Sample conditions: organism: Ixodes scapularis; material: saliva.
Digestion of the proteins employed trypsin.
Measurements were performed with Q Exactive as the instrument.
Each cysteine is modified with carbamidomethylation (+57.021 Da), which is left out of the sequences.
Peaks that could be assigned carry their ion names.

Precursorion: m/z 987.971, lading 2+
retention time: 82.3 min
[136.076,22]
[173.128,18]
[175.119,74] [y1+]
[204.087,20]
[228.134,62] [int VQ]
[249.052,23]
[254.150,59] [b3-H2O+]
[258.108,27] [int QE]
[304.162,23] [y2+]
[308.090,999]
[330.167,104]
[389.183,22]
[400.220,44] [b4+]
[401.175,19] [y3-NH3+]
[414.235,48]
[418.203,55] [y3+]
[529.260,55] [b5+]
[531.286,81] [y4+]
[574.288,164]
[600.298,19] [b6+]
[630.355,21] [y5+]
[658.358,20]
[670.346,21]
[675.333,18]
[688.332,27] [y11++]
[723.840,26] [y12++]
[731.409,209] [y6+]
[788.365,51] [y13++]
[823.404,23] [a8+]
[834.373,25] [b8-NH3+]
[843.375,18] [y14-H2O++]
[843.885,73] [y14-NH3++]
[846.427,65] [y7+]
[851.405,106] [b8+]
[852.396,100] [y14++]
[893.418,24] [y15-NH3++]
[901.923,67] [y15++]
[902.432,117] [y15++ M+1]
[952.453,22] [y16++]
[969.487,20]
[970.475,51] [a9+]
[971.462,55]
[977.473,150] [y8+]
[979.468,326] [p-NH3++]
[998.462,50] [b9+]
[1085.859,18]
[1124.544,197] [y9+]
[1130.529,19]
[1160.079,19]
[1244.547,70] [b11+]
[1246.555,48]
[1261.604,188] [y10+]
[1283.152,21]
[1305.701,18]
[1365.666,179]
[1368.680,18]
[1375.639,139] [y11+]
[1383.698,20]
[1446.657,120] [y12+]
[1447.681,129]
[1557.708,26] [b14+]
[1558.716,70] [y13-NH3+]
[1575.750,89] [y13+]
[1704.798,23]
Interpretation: ATVQEANHFMDTVLNER (0.99)
Chemical formula: C83H131N25O29S | Theoretical neutral mass: 1973.9265 Da | Explained intensity: 59% | Backbone bonds with an ion: 16 of 16 | Neutral mass: 1973.927 Da | Specificity: one end was not made by the enzyme | Order not shown by the fragments: none